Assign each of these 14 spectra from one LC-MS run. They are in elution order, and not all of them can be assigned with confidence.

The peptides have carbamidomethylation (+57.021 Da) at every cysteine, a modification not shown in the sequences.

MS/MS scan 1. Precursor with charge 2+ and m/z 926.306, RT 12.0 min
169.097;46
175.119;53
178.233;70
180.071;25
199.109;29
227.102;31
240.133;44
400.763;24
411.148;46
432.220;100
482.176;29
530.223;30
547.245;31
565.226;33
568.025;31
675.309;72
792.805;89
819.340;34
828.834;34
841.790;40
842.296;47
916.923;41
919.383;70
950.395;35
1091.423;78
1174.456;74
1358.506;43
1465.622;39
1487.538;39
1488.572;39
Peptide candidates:
1. APES[Phospho]DT[Phospho]GDEDQDQER (0.99)
Intensity explained: 50%
Species: Mus musculus
Neutral mass: 1850.597 Da
Order taken from the database: A1-P2, E3-T6, G7-D8, E9-D10, Q13-E14
Assignments:
m/z 175.119: y1 +R
m/z 432.220: y3 +QE
m/z 547.245: y4 +D
m/z 675.309: y5 +Q
m/z 919.383: y7 +ED
m/z 1091.423: y9 +GD
m/z 169.097: b2 +AP
m/z 530.223: y4-NH3
m/z 1174.456: y10-H3PO4
m/z 841.790: y14-H3PO4²⁺
m/z 199.109: internal PE-CO
m/z 227.102: internal PE
m/z 842.296: y14-H3PO4²⁺ iso1

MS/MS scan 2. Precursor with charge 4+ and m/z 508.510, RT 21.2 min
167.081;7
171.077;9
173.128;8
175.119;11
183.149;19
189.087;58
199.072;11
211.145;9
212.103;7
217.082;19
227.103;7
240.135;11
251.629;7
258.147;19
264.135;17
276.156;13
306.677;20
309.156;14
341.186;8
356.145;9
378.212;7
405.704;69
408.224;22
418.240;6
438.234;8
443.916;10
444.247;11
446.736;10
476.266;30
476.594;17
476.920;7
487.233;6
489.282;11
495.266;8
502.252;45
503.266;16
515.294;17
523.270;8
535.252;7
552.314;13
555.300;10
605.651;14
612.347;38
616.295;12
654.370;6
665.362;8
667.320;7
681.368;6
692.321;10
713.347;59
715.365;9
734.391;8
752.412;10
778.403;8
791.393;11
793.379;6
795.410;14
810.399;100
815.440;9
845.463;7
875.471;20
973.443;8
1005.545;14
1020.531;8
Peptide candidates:
1. DTGTLNHGSKPLPPNPEEK (0.90)
Intensity explained: 51%
Neutral mass: 2030.011 Da
Order taken from the database: D1-T2, G3-K10, P11-L12, P16-E17, E18-K19
Assignments:
m/z 276.156: y2 +EK
m/z 502.252: y4 +PE
m/z 251.629: y4²⁺
m/z 616.295: y5 +N
m/z 713.347: y6 +P
m/z 810.399: y7 +P
m/z 405.704: y7²⁺
m/z 1020.531: y9 +PL
m/z 605.651: y17³⁺
m/z 217.082: b2 +DT
m/z 258.147: y2-H2O
m/z 793.379: y7-NH3
m/z 199.072: b2-H2O
m/z 189.087: a2
m/z 183.149: internal PL-CO
m/z 211.145: internal PL
m/z 212.103: internal PN
m/z 227.103: internal PE
m/z 309.156: internal PPN
m/z 356.145: internal PEE
m/z 535.252: internal PPNPE

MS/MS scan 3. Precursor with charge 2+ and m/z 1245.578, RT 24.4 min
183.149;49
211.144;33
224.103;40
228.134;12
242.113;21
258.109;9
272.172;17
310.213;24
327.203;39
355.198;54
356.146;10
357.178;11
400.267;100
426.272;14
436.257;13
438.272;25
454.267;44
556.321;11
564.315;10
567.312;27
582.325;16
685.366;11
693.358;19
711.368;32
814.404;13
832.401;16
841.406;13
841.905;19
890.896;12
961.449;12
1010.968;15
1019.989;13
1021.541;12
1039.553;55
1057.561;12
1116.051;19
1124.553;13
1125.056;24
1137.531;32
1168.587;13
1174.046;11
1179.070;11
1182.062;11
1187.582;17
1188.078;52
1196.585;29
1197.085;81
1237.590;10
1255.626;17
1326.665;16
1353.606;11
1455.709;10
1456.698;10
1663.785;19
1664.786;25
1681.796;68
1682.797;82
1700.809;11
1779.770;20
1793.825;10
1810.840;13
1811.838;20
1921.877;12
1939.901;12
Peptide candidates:
1. GSPIVQEPEEASEPKEESS[Phospho]PRK (0.95)
Intensity explained: 70%
Species: Mus musculus
Neutral mass: 2489.141 Da
Order taken from the database: G1-P3, P8-E13, P14-S19, P20-K22
Assignments:
m/z 400.267: y3 +PRK
m/z 1779.770: y15
m/z 242.113: b3 +GSP
m/z 355.198: b4 +I
m/z 454.267: b5 +V
m/z 582.325: b6 +Q
m/z 711.368: b7 +E
m/z 1353.606: b13
m/z 556.321: y5-H3PO4
m/z 685.366: y6-H3PO4
m/z 814.404: y7-H3PO4
m/z 1039.553: y9-H3PO4
m/z 1168.587: y10-H3PO4
m/z 1255.626: y11-H3PO4
m/z 1326.665: y12-H3PO4
m/z 1455.709: y13-H3PO4
m/z 1681.796: y15-H3PO4
m/z 841.406: y15-H3PO4²⁺
m/z 1810.840: y16-H3PO4
m/z 1124.553: y20-H3PO4²⁺
m/z 224.103: b3-H2O
m/z 436.257: b5-H2O
m/z 564.315: b6-H2O
m/z 693.358: b7-H2O
m/z 327.203: a4
m/z 426.272: a5
m/z 1196.585: precursor-H3PO4²⁺
m/z 183.149: internal PI-CO
m/z 211.144: internal PI
m/z 228.134: internal VQ
m/z 258.109: internal QE
m/z 310.213: internal PIV
m/z 356.146: internal EPE
m/z 357.178: internal VQE
m/z 438.272: internal PIVQ
m/z 567.312: internal PIVQE
m/z 841.905: y15-H3PO4²⁺ iso1
m/z 1125.056: y20-H3PO4²⁺ iso1
m/z 1682.797: y15-H3PO4 iso1
m/z 1811.838: y16-H3PO4 iso1

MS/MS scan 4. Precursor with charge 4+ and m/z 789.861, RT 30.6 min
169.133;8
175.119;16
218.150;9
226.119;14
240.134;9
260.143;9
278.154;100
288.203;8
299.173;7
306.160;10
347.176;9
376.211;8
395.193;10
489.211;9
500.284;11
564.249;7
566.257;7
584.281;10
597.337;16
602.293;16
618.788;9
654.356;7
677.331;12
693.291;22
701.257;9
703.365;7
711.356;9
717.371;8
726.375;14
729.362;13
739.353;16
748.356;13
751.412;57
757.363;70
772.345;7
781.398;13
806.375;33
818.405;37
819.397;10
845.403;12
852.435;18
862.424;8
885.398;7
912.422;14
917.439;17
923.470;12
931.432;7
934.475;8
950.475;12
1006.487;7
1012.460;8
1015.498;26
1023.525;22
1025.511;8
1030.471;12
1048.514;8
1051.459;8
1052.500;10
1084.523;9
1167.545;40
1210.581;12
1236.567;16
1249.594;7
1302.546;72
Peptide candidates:
1. AKEVENEQTPVS[Phospho]EPEEEKGSQPGPPVER (0.90)
Intensity explained: 22%
Species: Mus musculus
Neutral mass: 3155.415 Da
Order taken from the database: A1-E13, P14-K18, G19-Q21, P25-E27
Assignments:
m/z 175.119: y1 +R
m/z 500.284: y4 +PVE
m/z 597.337: y5 +P
m/z 299.173: y5²⁺
m/z 654.356: y6 +G
m/z 751.412: y7 +P
m/z 376.211: y7²⁺
m/z 1023.525: y10 +GSQ
m/z 818.405: y15²⁺
m/z 917.439: y17-H3PO4²⁺
m/z 1015.498: y19-H3PO4²⁺
m/z 1012.460: b9-NH3

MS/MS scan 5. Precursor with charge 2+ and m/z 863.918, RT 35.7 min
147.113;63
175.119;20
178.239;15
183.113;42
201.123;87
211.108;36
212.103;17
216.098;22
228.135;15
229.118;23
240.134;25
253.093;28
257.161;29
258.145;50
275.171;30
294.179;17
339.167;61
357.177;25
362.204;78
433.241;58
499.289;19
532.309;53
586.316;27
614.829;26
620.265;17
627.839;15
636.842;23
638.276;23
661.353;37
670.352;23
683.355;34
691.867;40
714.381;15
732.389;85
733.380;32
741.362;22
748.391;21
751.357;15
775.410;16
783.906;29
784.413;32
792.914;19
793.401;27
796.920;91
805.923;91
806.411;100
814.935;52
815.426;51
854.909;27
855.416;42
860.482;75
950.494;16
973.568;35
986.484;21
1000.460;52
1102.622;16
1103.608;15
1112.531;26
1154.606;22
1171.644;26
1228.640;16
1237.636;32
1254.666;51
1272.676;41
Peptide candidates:
1. EVQTS[Phospho]ELKAEVASQK (0.98)
Intensity explained: 48%
Species: Mus musculus
Neutral mass: 1725.821 Da
Order taken from the database: E1-V2, T4-E6
Assignments:
m/z 147.113: y1 +K
m/z 275.171: y2 +Q
m/z 362.204: y3 +S
m/z 433.241: y4 +A
m/z 532.309: y5 +V
m/z 661.353: y6 +E
m/z 732.389: y7 +A
m/z 860.482: y8 +K
m/z 973.568: y9 +L
m/z 229.118: b2 +EV
m/z 357.177: b3 +Q
m/z 257.161: y2-H2O
m/z 258.145: y2-NH3
m/z 714.381: y7-H2O
m/z 586.316: y11-H3PO4²⁺
m/z 1272.676: y12-H3PO4
m/z 636.842: y12-H3PO4²⁺
m/z 211.108: b2-H2O
m/z 339.167: b3-H2O
m/z 201.123: a2
m/z 814.935: precursor-H3PO4²⁺
m/z 854.909: precursor-H2O²⁺
m/z 216.098: internal SQ
m/z 228.135: internal VQ
m/z 855.416: precursor-H2O²⁺ iso1

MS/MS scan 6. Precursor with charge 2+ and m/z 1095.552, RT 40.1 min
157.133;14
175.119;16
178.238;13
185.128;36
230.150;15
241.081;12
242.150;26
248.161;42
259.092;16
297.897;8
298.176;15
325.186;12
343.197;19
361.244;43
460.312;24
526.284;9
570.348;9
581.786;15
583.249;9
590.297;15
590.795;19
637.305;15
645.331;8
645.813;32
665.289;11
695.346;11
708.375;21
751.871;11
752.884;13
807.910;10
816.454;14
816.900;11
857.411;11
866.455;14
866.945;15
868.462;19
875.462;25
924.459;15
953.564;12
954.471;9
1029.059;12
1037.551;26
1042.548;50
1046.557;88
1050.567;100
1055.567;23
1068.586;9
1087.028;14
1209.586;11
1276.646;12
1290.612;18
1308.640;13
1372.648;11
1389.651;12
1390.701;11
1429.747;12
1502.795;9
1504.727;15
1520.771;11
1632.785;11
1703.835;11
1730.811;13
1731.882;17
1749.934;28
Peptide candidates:
1. IAGTPGTGGRLS[Phospho]PENNQVLTK (0.99)
Intensity explained: 54%
Species: Mus musculus
Neutral mass: 2189.089 Da
Order taken from the database: I1-A2, P5-R10, L11-S12, P13-E14, N15-Q17, T20-K21
Assignments:
m/z 248.161: y2 +TK
m/z 361.244: y3 +L
m/z 460.312: y4 +V
m/z 816.454: y7 +NNQ
m/z 1042.548: y9 +PE
m/z 924.459: y17²⁺
m/z 185.128: b2 +IA
m/z 242.150: b3 +G
m/z 343.197: b4 +T
m/z 868.462: b10
m/z 230.150: y2-H2O
m/z 1749.934: y17-H3PO4
m/z 875.462: y17-H3PO4²⁺
m/z 325.186: b4-H2O
m/z 1050.567: b12-H3PO4
m/z 1390.701: b15-H3PO4
m/z 752.884: b16-H3PO4²⁺
m/z 816.900: b17-H3PO4²⁺
m/z 1731.882: b18-H3PO4
m/z 157.133: a2
m/z 1046.557: precursor-H3PO4²⁺
m/z 1087.028: precursor-NH3²⁺
m/z 583.249: internal PENNQ

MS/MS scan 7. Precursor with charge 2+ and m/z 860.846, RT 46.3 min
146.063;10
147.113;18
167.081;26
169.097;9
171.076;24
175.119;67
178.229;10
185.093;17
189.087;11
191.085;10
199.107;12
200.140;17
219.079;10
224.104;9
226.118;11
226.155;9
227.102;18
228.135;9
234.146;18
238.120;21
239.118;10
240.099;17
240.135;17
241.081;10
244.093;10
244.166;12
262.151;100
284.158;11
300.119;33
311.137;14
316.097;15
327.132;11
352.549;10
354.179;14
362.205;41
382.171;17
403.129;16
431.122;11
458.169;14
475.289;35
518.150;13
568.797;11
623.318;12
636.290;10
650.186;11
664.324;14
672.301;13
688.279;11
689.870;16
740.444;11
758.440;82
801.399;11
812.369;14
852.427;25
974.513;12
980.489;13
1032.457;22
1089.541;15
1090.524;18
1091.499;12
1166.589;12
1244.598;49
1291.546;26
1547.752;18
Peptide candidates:
1. MSDS[Phospho]MDTDPSVLGASK (0.90)
2. MS[Phospho]DSMDTDPSVLGASK (0.05)
Intensity explained: 26%
Species: Mus musculus
Neutral mass: 1719.677 Da
Order taken from the database: M1-S2, D3-M5, T7-D8, P9-V11, G13-A14
Assignments for the leading candidate:
m/z 147.113: y1 +K
m/z 234.146: y2 +S
m/z 362.205: y4 +GA
m/z 475.289: y5 +L
m/z 758.440: y8 +PSV
m/z 974.513: y10 +TD
m/z 1089.541: y11 +D
m/z 219.079: b2 +MS
m/z 740.444: y8-H2O
m/z 316.097: b3-H2O
m/z 403.129: b4-H3PO4
m/z 191.085: a2
m/z 300.119: internal DPS

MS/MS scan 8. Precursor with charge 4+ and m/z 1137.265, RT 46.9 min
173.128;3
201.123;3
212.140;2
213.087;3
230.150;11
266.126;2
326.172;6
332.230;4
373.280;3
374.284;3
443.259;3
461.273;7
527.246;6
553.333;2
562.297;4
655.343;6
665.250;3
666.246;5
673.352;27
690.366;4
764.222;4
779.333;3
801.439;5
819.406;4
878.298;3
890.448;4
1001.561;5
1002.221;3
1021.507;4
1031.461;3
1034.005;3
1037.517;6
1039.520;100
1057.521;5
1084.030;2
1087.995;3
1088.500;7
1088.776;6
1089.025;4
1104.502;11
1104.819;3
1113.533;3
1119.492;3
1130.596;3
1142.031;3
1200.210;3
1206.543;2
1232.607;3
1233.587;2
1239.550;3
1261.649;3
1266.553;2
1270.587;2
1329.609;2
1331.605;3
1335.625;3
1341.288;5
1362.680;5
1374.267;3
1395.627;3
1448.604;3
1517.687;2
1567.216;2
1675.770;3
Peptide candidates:
1. VTKPDLVHQEAVDKEES[Phospho]YESSGEHES[Phospho]LTMESLKPDEGKK (0.10)
2. VTKPDLVHQEAVDKEESYES[Phospho]SGEHES[Phospho]LTMESLKPDEGKK (0.10)
3. VTKPDLVHQEAVDKEES[Phospho]YES[Phospho]SGEHESLTMESLKPDEGKK (0.10)
4. VTKPDLVHQEAVDKEES[Phospho]YESS[Phospho]GEHESLTMESLKPDEGKK (0.10)
5. another sequence or form (0.60)
Neutral mass: 4545.031 Da
Assignments for the leading candidate:
m/z 332.230: y3 +GKK
m/z 461.273: y4 +E
m/z 673.352: y6 +PD
m/z 801.439: y7 +K
m/z 1001.561: y9 +SL
m/z 1130.596: y10 +E
m/z 1261.649: y11 +M
m/z 1362.680: y12 +T
m/z 1374.267: y35³⁺
m/z 201.123: b2 +VT
m/z 443.259: y4-H2O
m/z 655.343: y6-H2O
m/z 1270.587: b23-H3PO4²⁺
m/z 173.128: a2
m/z 326.172: internal PDL
m/z 527.246: internal PDEGK
m/z 562.297: internal PDLVH

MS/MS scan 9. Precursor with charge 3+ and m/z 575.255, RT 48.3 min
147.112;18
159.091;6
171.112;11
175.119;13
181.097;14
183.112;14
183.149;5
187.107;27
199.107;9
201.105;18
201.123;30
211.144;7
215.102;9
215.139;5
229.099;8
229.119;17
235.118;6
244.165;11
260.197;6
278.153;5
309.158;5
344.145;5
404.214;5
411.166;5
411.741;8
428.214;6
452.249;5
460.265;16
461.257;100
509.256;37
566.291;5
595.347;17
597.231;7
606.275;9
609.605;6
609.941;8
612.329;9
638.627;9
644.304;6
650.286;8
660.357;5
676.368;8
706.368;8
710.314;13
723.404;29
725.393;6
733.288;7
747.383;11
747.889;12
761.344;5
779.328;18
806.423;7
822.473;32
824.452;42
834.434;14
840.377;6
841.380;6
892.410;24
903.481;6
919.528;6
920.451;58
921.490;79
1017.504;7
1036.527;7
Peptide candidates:
1. DVEMGNSVIEENEMK (0.90)
Intensity explained: 13%
Species: Mus musculus
Neutral mass: 1722.743 Da
Order taken from the database: D1-V2, M4-S7, E11-E13
Assignments:
m/z 147.112: y1 +K
m/z 278.153: y2 +M
m/z 650.286: y5 +ENE
m/z 779.328: y6 +E
m/z 892.410: y7 +I
m/z 215.102: b2 +DV
m/z 344.145: b3 +E
m/z 733.288: b7
m/z 187.107: a2
Apparently also in the isolation window: LDPTQTSFLK (2+), giving b2 229.119, y2 260.197, y5 595.347, y6 723.404, y7 824.452, y9 1036.527

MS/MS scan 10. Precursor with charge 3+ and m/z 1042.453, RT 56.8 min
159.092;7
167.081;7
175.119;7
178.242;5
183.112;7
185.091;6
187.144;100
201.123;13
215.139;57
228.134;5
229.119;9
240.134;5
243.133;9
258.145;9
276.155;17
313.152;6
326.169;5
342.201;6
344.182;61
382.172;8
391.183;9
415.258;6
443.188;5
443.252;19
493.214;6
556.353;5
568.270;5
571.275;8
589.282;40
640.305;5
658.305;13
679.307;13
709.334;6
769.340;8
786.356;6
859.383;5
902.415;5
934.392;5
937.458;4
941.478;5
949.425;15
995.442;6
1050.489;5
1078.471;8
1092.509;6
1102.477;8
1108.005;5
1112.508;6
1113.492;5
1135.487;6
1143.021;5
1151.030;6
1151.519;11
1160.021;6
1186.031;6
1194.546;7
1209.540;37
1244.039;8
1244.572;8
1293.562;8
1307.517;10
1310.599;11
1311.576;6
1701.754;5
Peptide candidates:
1. TLEVVS[Phospho]PSQSVTGSAGHTPYYQS[Phospho]PTDEK (0.70)
2. TLEVVSPSQSVTGS[Phospho]AGHTPYYQS[Phospho]PTDEK (0.05)
3. another sequence or form (0.25)
Neutral mass: 3124.337 Da
Assignments for the leading candidate:
m/z 276.155: y2 +EK
m/z 391.183: y3 +D
m/z 589.282: y5 +PT
m/z 1307.517: y10
m/z 215.139: b2 +TL
m/z 344.182: b3 +E
m/z 443.252: b4 +V
m/z 258.145: y2-H2O
m/z 571.275: y5-H2O
m/z 658.305: y6-H3PO4
m/z 786.356: y7-H3PO4
m/z 949.425: y8-H3PO4
m/z 1209.540: y10-H3PO4
m/z 1310.599: y11-H3PO4
m/z 1160.021: y22-H3PO4²⁺
m/z 326.169: b3-H2O
m/z 187.144: a2
m/z 415.258: a4
m/z 167.081: internal PS-H2O
m/z 183.112: internal VT-H2O
m/z 185.091: internal PS
m/z 201.123: internal VT
m/z 229.119: internal EV
m/z 243.133: internal LE
m/z 313.152: internal PSQ
m/z 342.201: internal LEV

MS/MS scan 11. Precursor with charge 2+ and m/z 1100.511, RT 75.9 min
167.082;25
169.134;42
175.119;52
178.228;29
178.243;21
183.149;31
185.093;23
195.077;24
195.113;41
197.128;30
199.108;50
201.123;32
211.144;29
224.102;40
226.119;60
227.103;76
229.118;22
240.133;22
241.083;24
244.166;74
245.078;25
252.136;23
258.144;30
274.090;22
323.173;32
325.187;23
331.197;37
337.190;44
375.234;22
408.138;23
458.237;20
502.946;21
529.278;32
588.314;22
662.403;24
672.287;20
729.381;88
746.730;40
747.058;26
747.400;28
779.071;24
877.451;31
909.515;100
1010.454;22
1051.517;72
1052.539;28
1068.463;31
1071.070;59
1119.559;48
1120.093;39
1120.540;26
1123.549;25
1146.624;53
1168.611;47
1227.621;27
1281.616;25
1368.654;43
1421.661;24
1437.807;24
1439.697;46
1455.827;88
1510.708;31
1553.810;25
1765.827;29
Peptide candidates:
1. IPGS[Phospho]PSAAASSADMTFGGLASPK (0.90)
Intensity explained: 23%
Species: Mus musculus
Neutral mass: 2199.007 Da
Order taken from the database: I1-P2, G3-S4, P5-A7, S11-A12, D13-A20, P22-K23
Assignments:
m/z 244.166: y2 +PK
m/z 331.197: y3 +S
m/z 1123.549: y11
m/z 1281.616: y13 +SA
m/z 1368.654: y14 +S
m/z 1439.697: y15 +A
m/z 1510.708: y16 +A
m/z 1765.827: y19 +PSA
m/z 211.144: b2 +IP
m/z 1421.661: y15-H2O
m/z 337.190: b4-H3PO4
m/z 672.287: b7-H2O
m/z 183.149: a2
m/z 1051.517: precursor-H3PO4²⁺

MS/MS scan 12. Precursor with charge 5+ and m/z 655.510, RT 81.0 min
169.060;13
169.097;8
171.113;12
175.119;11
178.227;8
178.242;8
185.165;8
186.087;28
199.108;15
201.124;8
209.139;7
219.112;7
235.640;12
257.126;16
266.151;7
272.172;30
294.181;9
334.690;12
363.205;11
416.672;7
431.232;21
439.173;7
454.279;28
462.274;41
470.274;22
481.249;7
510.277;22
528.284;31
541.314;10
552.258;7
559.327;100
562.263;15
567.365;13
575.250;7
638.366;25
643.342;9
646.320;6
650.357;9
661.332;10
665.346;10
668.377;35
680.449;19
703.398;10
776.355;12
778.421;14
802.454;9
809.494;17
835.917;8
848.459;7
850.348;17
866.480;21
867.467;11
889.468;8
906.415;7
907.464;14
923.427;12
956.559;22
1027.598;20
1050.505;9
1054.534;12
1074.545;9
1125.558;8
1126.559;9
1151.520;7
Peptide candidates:
1. SPGAFDMSGVGGSLAESVGSPPPAAT[Phospho]PTPTPPTR (0.20)
2. SPGAFDMSGVGGSLAESVGS[Phospho]PPPAATPTPTPPTR (0.20)
3. SPGAFDMSGVGGS[Phospho]LAESVGSPPPAATPTPTPPTR (0.10)
4. SPGAFDMSGVGGSLAES[Phospho]VGSPPPAATPTPTPPTR (0.05)
5. another sequence or form (0.45)
Neutral mass: 3272.514 Da
Assignments for the leading candidate:
m/z 175.119: y1 +R
m/z 470.274: y4 +PPT
m/z 235.640: y4²⁺
m/z 668.377: y6 +PT
m/z 334.690: y6²⁺
m/z 866.480: y8 +PT
m/z 575.250: b6
m/z 850.348: b9 +MSG
m/z 650.357: y6-H2O
m/z 848.459: y8-H2O
m/z 643.342: y13-H3PO4²⁺
m/z 1125.558: y23-H2O²⁺

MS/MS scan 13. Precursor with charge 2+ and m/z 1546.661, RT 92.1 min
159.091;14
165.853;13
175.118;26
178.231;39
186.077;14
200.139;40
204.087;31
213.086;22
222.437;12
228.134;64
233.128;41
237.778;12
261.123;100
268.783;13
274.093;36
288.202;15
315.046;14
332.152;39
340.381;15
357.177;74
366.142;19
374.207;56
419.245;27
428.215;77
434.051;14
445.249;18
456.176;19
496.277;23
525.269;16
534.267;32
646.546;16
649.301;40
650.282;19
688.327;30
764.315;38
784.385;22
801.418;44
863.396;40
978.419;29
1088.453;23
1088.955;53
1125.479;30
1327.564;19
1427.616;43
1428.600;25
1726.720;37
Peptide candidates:
1. NLEAPYIPDVSS[Phospho]PSDTSNFDVDDDMLR (0.80)
2. NLEAPYIPDVS[Phospho]SPSDTSNFDVDDDMLR (0.15)
Species: Mus musculus
Neutral mass: 3091.307 Da
Assignments for the leading candidate:
m/z 175.118: y1 +R
m/z 288.202: y2 +L
m/z 419.245: y3 +M
m/z 534.267: y4 +D
m/z 649.301: y5 +D
m/z 764.315: y6 +D
m/z 863.396: y7 +V
m/z 978.419: y8 +D
m/z 1125.479: y9 +F
m/z 1427.616: y12 +TSN
m/z 1726.720: y15 +PSD
m/z 228.134: b2 +NL
m/z 357.177: b3 +E
m/z 428.215: b4 +A
m/z 525.269: b5 +P
m/z 688.327: b6 +Y
m/z 801.418: b7 +I
m/z 784.385: b7-NH3
m/z 200.139: a2
m/z 213.086: internal PD
m/z 233.128: internal PY-CO
m/z 261.123: internal PY
m/z 374.207: internal PYI

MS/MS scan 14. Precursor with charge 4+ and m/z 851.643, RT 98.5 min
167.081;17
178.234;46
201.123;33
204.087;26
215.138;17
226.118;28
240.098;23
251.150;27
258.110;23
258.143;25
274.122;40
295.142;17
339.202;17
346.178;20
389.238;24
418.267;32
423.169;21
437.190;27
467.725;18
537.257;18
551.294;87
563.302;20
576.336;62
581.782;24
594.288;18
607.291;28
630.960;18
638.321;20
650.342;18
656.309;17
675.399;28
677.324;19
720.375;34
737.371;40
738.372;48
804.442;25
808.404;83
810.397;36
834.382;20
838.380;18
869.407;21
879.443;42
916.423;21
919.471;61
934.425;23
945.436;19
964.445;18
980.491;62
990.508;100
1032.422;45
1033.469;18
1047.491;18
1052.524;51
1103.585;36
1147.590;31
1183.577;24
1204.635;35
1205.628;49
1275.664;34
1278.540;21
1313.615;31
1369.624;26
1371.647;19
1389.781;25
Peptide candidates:
1. HLSNVSS[Phospho]TGSIDMVDS[Phospho]PQLATLADEVSASLAK (0.45)
2. HLSNVSSTGS[Phospho]IDMVDS[Phospho]PQLATLADEVSASLAK (0.15)
3. HLSNVSST[Phospho]GSIDMVDS[Phospho]PQLATLADEVSASLAK (0.15)
4. HLSNVS[Phospho]STGSIDMVDS[Phospho]PQLATLADEVSASLAK (0.05)
5. another sequence or form (0.20)
Neutral mass: 3402.543 Da
Assignments for the leading candidate:
m/z 418.267: y4
m/z 576.336: y6 +SA
m/z 675.399: y7 +V
m/z 804.442: y8 +E
m/z 919.471: y9 +D
m/z 990.508: y10 +A
m/z 1103.585: y11 +L
m/z 1204.635: y12 +T
m/z 1275.664: y13 +A
m/z 251.150: b2 +HL
m/z 551.294: b5 +SNV
m/z 638.321: b6 +S
m/z 1278.540: b12
m/z 201.123: y2-NH3
m/z 808.404: b8-H3PO4
m/z 1032.422: b10-H2O
m/z 656.309: b13-H3PO4²⁺
m/z 258.143: internal GSI
m/z 339.202: internal PQL
m/z 1205.628: y12 iso1
Apparently also in the isolation window: LCYVALDFEQEMATAASSSSLEK (3+), giving b2 274.122, y3 389.238, y5 563.302, b5 607.291, b6 720.375, y7 737.371, y9 879.443, y10 980.491

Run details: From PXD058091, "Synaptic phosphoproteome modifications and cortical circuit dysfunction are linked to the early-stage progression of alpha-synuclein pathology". The specimen is from Mus musculus. Conditions of this sample: strain: C57; material: sensorimotor cortex homogenate; treatment: alpha-synuclein preformed fibrils; time: 3 months post-injection; extract: phosphopeptide enrichment (PolyMAC). The protease used was trypsin. MS2 spectra: HCD, acquired on Orbitrap Fusion Lumos.